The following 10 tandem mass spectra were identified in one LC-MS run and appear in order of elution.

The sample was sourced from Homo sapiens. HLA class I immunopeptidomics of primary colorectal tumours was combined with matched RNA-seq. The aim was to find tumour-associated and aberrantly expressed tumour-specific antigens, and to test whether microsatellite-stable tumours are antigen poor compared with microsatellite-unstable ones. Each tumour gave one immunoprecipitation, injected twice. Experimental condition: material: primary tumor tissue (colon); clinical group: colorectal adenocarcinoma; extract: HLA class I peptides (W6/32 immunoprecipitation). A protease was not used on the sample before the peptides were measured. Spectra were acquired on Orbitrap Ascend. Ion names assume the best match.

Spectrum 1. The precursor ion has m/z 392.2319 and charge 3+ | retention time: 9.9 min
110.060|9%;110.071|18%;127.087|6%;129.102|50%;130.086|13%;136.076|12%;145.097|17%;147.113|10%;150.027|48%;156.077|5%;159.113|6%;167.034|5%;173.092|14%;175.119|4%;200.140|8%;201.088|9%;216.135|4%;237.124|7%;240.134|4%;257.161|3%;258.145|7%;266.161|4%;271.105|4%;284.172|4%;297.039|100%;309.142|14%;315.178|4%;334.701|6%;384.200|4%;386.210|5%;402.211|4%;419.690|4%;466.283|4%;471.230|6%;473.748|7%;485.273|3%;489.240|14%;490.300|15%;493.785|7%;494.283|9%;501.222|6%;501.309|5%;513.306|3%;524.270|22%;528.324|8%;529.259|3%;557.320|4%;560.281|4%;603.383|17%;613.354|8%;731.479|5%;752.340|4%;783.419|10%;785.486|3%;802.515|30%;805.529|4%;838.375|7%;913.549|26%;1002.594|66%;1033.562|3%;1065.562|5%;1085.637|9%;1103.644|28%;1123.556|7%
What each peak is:
147.113	y1 +K
490.300	y4 +SKQ
603.383	y5 +I
731.479	y6 +K
802.515	y7 +A
466.283	y8²⁺ +E
1002.594	y9 +A
1103.644	y10 +T
173.092	b2 +AT
129.102	y1-H2O
130.086	y1-NH3
257.161	y2-H2O
258.145	y2-NH3
785.486	y7-NH3
913.549	y8-H2O
1085.637	y10-H2O
145.097	a2
216.135	a3
Proposed peptides:
  ATAEAKISKQK (prob. 0.99)
Elemental formula: C50H91N15O17
Backbone bonds with an ion: 8 of 10
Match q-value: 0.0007

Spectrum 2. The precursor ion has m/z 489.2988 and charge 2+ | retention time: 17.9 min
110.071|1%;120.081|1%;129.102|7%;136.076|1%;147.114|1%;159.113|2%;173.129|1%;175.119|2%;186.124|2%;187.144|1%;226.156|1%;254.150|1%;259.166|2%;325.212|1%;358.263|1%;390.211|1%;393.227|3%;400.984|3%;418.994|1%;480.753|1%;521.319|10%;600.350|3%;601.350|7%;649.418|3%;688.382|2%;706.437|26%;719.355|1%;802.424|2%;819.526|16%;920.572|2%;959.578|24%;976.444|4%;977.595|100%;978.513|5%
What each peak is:
175.119	y1 +R
393.227	y3 +FA
521.319	y4 +K
649.418	y5 +K
325.212	y5²⁺
706.437	y6 +G
819.526	y7 +I
920.572	y8 +T
254.150	b3-H2O
977.595	parent
120.081	imm. F
Proposed peptides:
  GTIGKKFAR (prob. 0.99)
Elemental formula: C44H76N14O11
Backbone bonds with an ion: 7 of 8
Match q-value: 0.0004

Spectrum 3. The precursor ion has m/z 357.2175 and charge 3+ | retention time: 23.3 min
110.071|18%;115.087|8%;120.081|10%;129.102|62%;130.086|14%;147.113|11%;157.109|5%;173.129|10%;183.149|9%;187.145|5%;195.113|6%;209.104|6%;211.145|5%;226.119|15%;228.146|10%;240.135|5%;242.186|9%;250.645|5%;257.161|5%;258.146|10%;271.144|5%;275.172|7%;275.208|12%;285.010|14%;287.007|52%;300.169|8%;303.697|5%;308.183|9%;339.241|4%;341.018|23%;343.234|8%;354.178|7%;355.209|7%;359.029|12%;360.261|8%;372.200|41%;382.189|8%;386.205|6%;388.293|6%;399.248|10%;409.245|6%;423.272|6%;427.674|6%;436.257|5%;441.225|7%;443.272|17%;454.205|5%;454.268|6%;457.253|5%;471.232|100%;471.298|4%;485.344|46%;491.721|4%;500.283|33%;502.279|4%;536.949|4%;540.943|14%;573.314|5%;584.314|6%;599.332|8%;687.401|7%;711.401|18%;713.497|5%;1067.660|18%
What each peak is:
147.113	y1 +K
275.172	y2 +Q
500.283	y4 +PQ
250.645	y4²⁺
343.234	b3 +KTI
471.298	b4 +Q
129.102	y1-H2O
130.086	y1-NH3
257.161	y2-H2O
258.146	y2-NH3
386.205	y3-NH3
454.268	b4-NH3
Proposed peptides:
  KTIQVPQQK (prob. 0.90)
Elemental formula: C47H84N14O14
Backbone bonds with an ion: 5 of 8
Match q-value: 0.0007
Likely interfering peptide: RAQDLPLKK, charge 3, m/z 356.89; its peaks: b2 228.146, y2 275.208, y3 388.293, b4 471.232, y4 485.344, b5 584.314

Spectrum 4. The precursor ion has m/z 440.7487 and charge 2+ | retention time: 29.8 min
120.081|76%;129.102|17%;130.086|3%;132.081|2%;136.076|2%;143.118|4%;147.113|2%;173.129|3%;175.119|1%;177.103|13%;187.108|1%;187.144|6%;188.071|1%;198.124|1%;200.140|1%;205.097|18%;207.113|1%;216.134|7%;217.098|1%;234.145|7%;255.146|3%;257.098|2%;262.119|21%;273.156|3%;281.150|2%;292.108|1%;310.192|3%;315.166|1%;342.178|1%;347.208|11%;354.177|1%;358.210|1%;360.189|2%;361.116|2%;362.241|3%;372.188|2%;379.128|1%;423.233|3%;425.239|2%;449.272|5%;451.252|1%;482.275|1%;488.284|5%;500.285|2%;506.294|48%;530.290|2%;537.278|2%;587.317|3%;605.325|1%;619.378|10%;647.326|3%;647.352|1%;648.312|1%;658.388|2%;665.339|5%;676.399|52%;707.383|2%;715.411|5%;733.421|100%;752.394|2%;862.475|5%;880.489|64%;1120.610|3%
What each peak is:
147.113	y1 +K
234.145	y2 +S
362.241	y3 +K
449.272	y4 +S
506.294	y5 +G
619.378	y6 +L
310.192	y6²⁺
676.399	y7 +G
733.421	y8 +G
205.097	b2 +FG
262.119	b3 +G
647.352	b7
129.102	y1-H2O
130.086	y1-NH3
216.134	y2-H2O
488.284	y5-H2O
658.388	y7-H2O
715.411	y8-H2O
358.210	y8-H2O²⁺
177.103	a2
880.489	parent
255.146	internal GSK-H2O
273.156	internal GSK
315.166	internal GLGS
360.189	internal GSKS
120.081	imm. F
Proposed peptides:
  FGGLGSKSK (prob. 0.99)
Elemental formula: C39H65N11O12
Backbone bonds with an ion: 8 of 8
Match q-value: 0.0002

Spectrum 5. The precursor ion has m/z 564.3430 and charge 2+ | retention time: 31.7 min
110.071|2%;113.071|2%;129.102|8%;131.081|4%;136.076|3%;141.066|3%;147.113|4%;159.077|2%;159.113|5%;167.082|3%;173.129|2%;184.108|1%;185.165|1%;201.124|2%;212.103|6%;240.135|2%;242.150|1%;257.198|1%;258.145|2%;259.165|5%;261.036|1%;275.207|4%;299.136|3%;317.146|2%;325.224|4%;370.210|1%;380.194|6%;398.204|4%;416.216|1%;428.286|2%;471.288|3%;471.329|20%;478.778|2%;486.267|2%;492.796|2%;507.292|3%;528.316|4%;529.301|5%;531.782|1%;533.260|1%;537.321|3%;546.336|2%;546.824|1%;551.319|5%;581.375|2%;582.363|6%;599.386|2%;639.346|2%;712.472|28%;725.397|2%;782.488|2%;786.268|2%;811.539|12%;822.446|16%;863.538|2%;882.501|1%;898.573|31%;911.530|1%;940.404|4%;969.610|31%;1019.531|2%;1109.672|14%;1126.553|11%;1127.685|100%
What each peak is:
147.113	y1 +K
275.207	y2 +K
471.329	y4 +PV
599.386	y5 +Q
712.472	y6 +L
811.539	y7 +V
898.573	y8 +S
969.610	y9 +A
159.077	b2 +GT
317.146	b4 +AS
416.216	b5 +V
529.301	b6 +L
129.102	y1-H2O
257.198	y2-H2O
582.363	y5-NH3
141.066	b2-H2O
212.103	b3-H2O
299.136	b4-H2O
398.204	b5-H2O
639.346	b7-H2O
131.081	a2
1127.685	parent
240.135	internal ASV-H2O
242.150	internal LQ
258.145	internal ASV
325.224	internal PVK
Proposed peptides:
  GTASVLQPVKK (prob. 0.99)
Elemental formula: C50H90N14O15
Backbone bonds with an ion: 8 of 10
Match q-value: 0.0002

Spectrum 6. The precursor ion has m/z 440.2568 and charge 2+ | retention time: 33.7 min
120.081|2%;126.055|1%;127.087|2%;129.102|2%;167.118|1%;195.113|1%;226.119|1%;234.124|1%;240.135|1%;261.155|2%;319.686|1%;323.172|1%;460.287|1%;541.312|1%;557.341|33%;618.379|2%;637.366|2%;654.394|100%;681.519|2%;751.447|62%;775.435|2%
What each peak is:
460.287	y4
557.341	y5 +P
654.394	y6 +P
751.447	y7 +P
226.119	b3 +AGP
323.172	b4 +P
637.366	y6-NH3
167.118	internal PP-CO
195.113	internal PP
Proposed peptides:
  AGPPPTRAL (prob. 0.99)
Elemental formula: C39H66N12O11
Backbone bonds with an ion: 4 of 8
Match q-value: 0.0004

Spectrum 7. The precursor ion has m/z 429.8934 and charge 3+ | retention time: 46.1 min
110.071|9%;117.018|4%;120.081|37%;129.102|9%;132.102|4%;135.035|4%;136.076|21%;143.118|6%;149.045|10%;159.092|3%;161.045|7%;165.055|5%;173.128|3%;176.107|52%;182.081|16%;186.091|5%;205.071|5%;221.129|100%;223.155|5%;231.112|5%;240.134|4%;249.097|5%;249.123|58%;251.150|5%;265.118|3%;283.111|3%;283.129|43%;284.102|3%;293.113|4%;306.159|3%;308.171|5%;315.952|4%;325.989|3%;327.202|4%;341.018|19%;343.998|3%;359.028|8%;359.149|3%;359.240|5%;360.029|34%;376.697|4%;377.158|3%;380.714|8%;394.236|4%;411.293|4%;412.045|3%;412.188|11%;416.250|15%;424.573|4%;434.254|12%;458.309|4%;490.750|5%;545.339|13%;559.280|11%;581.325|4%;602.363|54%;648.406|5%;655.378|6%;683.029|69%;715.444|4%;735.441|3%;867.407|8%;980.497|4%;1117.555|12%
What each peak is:
434.254	y3 +MRK
581.325	y4 +F
376.697	y6²⁺ +NG
867.407	y7 +D
980.497	y8 +I
490.750	y8²⁺
1117.555	y9 +H
559.280	y9²⁺
308.171	b3 +AVH
129.102	y1-H2O
143.118	a2
110.071	imm. H
120.081	imm. F
Proposed peptides:
  AVHIDNGFMRK (prob. 0.90)
Elemental formula: C56H90N18O15S
Backbone bonds with an ion: 6 of 10
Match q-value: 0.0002

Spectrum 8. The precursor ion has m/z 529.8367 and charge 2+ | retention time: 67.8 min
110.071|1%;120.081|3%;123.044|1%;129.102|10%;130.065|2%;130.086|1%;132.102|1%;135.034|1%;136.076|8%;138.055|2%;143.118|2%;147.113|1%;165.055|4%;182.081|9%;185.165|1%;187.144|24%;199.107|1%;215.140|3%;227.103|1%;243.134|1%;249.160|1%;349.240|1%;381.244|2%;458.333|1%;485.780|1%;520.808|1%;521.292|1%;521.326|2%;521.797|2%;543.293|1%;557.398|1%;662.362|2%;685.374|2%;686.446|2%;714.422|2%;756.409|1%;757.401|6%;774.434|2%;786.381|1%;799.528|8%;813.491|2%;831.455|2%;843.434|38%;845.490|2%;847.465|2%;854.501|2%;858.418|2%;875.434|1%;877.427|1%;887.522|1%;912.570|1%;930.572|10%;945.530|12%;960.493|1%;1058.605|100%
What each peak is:
147.113	y1 +K
458.333	y4 +LVV
557.398	y5 +V
686.446	y6 +E
799.528	y7 +L
930.572	y8 +M
714.422	b6
813.491	b7 +V
129.102	y1-H2O
130.086	y1-NH3
521.326	parent-NH3²⁺
Proposed peptides:
  KMLEVLVVK (prob. 0.90)
Elemental formula: C49H91N11O12S
Backbone bonds with an ion: 8 of 8
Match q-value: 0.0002

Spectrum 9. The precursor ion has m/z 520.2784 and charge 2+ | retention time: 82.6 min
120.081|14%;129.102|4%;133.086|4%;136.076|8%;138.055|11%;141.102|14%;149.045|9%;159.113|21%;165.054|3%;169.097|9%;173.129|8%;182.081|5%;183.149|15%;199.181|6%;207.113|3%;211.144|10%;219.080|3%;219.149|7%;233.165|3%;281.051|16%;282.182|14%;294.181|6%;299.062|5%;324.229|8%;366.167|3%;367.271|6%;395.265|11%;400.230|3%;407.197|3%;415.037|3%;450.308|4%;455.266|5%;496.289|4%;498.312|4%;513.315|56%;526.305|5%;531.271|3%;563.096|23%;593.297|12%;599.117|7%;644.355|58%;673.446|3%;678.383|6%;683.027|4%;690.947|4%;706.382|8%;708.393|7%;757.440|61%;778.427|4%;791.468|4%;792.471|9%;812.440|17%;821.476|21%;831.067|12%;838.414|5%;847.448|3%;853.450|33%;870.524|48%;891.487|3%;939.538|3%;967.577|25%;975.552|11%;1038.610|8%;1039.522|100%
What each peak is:
407.197	y3 +MEK
593.297	y5 +SV
706.382	y6 +L
853.450	y7 +F
129.102	y1-H2O
169.097	b2-H2O
159.113	a2
120.081	imm. F
Proposed peptides:
  SVFLSVMEK (prob. 0.90)
Elemental formula: C47H78N10O14S
Backbone bonds with an ion: 4 of 8
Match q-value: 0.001
Likely interfering peptide: APLLMPQRL, charge 2, m/z 519.81; its peaks: b3 282.182, b4 395.265, y4 513.315, b5 526.305, y5 644.355, y6 757.440, y7 870.524, y8 967.577

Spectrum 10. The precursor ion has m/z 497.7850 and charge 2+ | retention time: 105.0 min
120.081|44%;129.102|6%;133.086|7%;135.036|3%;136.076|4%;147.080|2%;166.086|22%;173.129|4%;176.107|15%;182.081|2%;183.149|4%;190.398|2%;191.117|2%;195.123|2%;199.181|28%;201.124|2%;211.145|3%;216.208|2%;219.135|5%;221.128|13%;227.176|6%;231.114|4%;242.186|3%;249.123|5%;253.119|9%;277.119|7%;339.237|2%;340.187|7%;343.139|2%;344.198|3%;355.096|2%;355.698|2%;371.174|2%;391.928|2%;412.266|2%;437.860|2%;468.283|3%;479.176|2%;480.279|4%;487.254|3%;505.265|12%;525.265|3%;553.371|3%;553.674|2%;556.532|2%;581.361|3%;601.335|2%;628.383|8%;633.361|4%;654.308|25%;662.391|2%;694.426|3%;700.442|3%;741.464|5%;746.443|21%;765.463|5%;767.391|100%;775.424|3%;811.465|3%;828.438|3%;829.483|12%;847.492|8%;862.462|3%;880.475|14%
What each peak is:
166.086	y1 +F
505.265	y4 +PLE
633.361	y5 +K
746.443	y6 +L
847.492	y7 +T
249.123	b2 +FT
700.442	b6
829.483	b7 +E
277.119	y2-H2O
487.254	y4-H2O
231.114	b2-H2O
344.198	b3-H2O
811.465	b7-H2O
221.128	a2
339.237	internal LKP
340.187	internal PLE
468.283	internal KPLE
120.081	imm. F
Proposed peptides:
  FTLKPLEF (prob. 0.99)
Elemental formula: C50H75N9O12
Backbone bonds with an ion: 6 of 7
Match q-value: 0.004